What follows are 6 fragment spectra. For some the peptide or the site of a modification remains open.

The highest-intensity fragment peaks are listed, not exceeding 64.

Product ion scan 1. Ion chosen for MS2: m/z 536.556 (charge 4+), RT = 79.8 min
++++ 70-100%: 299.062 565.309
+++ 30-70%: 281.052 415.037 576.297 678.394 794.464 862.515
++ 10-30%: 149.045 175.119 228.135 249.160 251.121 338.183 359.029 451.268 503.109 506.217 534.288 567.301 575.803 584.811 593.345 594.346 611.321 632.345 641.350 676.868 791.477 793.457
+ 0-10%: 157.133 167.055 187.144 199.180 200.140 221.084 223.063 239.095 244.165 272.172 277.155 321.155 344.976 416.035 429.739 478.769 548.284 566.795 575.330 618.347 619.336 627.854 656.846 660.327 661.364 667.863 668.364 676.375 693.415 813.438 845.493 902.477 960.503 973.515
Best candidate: LHNK(me)PTFSQTIALLNIYR
Probability correct: 75%
Alternatives: n/a
Peaks accounted for: 565.31 y4 | 678.39 y5 | 862.52 y7 | 576.30 b10-NH3++ | 575.80 b10-H2O++ | 584.81 b10++ | 791.48 y6 | 175.12 y1 | 451.27 y3 | 338.18 y2 | 249.16 int IY-CO | 676.87 b12++ | 641.35 b11++ | 228.14 int LN | 594.35 y10-NH3++ | 632.35 b11-H2O++ | 534.29 b9++ | 845.49 y7-NH3 | 668.36 b12-NH3++ | 321.16 y2-NH3 | 548.28 y4-NH3 | 200.14 int LN-CO | 277.16 int IY | 667.86 b12-H2O++ | 661.36 y5-NH3

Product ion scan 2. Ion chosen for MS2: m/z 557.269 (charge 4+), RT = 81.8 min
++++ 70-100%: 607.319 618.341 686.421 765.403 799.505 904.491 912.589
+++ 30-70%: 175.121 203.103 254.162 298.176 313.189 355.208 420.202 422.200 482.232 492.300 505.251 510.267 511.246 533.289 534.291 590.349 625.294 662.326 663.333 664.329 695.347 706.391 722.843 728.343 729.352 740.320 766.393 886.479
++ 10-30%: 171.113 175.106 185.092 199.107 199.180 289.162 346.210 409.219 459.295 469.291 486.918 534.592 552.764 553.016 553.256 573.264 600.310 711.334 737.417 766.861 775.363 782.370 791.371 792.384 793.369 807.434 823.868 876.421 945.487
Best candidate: no peptide assigned

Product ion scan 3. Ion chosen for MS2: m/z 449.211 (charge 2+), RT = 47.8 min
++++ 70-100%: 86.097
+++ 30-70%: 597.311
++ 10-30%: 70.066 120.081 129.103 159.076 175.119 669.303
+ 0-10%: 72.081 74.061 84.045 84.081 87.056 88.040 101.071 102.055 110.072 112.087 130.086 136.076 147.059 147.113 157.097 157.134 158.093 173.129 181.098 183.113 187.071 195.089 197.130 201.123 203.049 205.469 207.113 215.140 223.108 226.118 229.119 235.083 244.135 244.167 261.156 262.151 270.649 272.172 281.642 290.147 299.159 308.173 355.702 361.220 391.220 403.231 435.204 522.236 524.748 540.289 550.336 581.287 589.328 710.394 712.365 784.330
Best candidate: LDFSC(pam)NK
Probability correct: 75%
Alternatives: n/a
Peaks accounted for: 86.10 imm. L/I | 120.08 imm. F | 129.10 y1-H2O | 669.30 y5 | 201.12 a2 | 784.33 y6 | 522.24 y4 | 229.12 b2 | 84.08 imm. K-NH3 | 435.20 y3 | 147.11 y1 | 261.16 y2 | 88.04 imm. D | 130.09 y1-NH3 | 87.06 imm. N

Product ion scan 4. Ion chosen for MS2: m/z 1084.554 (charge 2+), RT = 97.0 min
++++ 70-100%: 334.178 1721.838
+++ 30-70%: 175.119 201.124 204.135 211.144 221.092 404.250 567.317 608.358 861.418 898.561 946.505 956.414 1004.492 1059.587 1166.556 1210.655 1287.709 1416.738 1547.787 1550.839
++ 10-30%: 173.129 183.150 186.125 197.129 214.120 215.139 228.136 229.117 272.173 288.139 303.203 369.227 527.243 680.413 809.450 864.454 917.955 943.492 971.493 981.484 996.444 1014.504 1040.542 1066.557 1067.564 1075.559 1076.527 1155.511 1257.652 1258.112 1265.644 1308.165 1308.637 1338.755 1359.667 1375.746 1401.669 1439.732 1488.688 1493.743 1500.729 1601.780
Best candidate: YGIIC(pam)MEDLIHEIYTVGK
Probability correct: 90%
Alternatives: n/a
Formula: C98H154N22O29S2
Intensity explained: 40%
Bond coverage: 14 of 17
Peaks accounted for: 334.18 b3 | 1721.84 y14 | 204.14 y2 | 946.51 y8 | 1547.79 y13 | 567.32 y5 | 1416.74 y12 | 861.42 y14++ | 221.09 b2 | 1059.59 y9 | 1287.71 y11 | 404.25 y4 | 1601.78 b13 | 303.20 y3 | 1488.69 b12 | 917.96 y15++ | 809.45 y7 | 1359.67 b11 | 186.13 y2-H2O

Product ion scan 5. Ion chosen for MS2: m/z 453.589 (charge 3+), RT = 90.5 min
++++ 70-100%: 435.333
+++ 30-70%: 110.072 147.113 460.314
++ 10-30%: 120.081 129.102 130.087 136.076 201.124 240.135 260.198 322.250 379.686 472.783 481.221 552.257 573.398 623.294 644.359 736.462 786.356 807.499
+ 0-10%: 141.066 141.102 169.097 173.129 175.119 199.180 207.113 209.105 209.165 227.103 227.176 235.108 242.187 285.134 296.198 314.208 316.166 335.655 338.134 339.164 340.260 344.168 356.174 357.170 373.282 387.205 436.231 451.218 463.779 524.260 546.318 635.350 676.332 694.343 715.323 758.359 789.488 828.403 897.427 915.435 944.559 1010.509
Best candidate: AD(-h2o)VFHAYLSLLK
Probability correct: 85%
Alternatives: n/a
Formula: C66H99N15O16
Intensity explained: 67%
Bond coverage: 10 of 11
Peaks accounted for: 110.07 imm. H | 147.11 y1 | 460.31 y4 | 129.10 y1-H2O | 644.36 y11++ | 260.20 y2 | 472.78 y8++ | 130.09 y1-NH3 | 807.50 y7 | 136.08 imm. Y | 120.08 imm. F | 623.29 b6 | 786.36 b7 | 552.26 b5 | 240.14 a3 | 201.12 int LS | 573.40 y5 | 481.22 int D(-h2o)VFH | 736.46 y6 | 173.13 int LS-CO | 285.13 int FH | 141.07 a2 | 944.56 y8 | 373.28 y3 | 235.11 int AY | 209.11 int HA | 546.32 y9++ | 524.26 a5 | 758.36 a7 | 207.11 int AY-CO | 463.78 y8-H2O++ | 242.19 y2-H2O | 296.20 int LSL-H2O | 314.21 int LSL | 199.18 int LL-CO | 227.18 int LL | 789.49 y7-H2O | 356.17 int FHA | 635.35 y11-H2O++

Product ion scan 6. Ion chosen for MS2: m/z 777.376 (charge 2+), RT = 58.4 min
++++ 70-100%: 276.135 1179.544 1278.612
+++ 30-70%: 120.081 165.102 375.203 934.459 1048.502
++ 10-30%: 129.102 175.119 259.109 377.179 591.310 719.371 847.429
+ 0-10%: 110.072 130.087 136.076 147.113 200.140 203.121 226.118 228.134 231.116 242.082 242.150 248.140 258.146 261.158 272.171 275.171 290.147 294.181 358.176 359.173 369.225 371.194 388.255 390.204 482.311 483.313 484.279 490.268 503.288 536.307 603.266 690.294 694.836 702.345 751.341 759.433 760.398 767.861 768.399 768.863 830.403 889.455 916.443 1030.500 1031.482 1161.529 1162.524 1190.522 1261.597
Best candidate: FQVMNSQQTISDR
Probability correct: 99%
Alternatives: n/a
Formula: C64H104N20O23S
Intensity explained: 77%
Bond coverage: 11 of 12
Peaks accounted for: 276.14 b2 | 1278.61 y11 | 1179.54 y10 | 120.08 imm. F | 1048.50 y9 | 375.20 b3 | 934.46 y8 | 175.12 y1 | 377.18 y3 | 591.31 y5 | 259.11 b2-NH3 | 847.43 y7 | 719.37 y6 | 1261.60 y11-NH3 | 1162.52 y10-NH3 | 490.27 y4 | 1031.48 y9-NH3 | 694.84 y12-H2O++ | 768.86 prec-NH3++ | 203.12 int VM-CO | 1030.50 y9-H2O | 830.40 y7-NH3 | 228.13 int QV | 603.27 b5-NH3 | 916.44 y8-H2O | 290.15 y2 | 690.29 b6-NH3 | 248.14 a2 | 702.35 y6-NH3 | 200.14 int QV-CO | 359.17 int QVM | 358.18 b3-NH3 | 231.12 int VM | 1161.53 y10-H2O

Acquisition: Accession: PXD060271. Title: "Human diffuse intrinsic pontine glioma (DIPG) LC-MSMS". The sample under study is from Homo sapiens. Sample details: material: cells; extract: anti-Flag immunoprecipitation. Digestion was done with trypsin. Instrument = Q Exactive HF; fragmentation = HCD.